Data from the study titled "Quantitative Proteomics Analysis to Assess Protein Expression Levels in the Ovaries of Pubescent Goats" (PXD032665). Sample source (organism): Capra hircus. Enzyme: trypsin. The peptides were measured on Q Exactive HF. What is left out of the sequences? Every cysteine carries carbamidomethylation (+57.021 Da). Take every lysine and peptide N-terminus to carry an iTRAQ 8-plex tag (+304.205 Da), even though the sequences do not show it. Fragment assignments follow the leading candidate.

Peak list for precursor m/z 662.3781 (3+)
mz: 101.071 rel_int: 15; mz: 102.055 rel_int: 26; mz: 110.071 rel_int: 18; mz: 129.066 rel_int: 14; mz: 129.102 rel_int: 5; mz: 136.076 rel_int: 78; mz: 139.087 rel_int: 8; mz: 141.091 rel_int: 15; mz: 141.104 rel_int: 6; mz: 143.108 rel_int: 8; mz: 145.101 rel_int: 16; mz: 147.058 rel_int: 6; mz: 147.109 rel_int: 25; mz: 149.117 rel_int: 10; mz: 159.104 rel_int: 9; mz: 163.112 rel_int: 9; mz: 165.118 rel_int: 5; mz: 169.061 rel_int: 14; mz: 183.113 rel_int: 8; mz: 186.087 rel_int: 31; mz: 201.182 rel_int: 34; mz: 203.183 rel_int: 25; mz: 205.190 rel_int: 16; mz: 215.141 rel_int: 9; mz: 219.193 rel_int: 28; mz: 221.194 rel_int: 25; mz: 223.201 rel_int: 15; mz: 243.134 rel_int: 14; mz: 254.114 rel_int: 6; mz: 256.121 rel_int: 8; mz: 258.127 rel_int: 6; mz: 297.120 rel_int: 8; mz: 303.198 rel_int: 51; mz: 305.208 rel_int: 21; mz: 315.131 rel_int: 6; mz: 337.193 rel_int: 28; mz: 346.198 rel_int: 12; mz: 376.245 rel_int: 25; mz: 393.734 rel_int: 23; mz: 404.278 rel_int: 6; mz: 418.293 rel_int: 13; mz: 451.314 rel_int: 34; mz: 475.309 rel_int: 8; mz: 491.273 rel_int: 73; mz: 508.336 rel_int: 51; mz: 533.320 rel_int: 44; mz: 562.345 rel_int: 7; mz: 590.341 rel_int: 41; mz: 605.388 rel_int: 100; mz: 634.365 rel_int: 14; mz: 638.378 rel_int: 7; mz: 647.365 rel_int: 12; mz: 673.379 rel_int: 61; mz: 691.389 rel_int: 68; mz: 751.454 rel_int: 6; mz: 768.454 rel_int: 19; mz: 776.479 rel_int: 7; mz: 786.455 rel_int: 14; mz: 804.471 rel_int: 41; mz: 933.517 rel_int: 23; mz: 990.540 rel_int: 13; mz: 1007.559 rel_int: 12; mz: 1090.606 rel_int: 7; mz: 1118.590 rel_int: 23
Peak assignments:
ion	m/z
y1	451.314
y2	508.336
y3	605.388
y3^2	303.198
y4	768.454
b1	376.245
b2	491.273
b3	590.341
b4	691.389
b5	804.471
b6	933.517
b7	990.540
b8	1118.590
b4-H2O	673.379
b5-H2O	786.455
a3	562.345
a5	776.479
GQ internal	186.087
LE internal	243.134
Q immonium	101.071
E immonium	102.055
Y immonium	136.076
whole tag	305.208
Sequence: ADVTLEGQVYPGK [secure]
Modified residues: only the fixed ones | Monoisotopic mass: 1984.1091 Da | Error: +1.7 ppm | Measured neutral mass: 1984.112 Da | Stretches of unproven order: none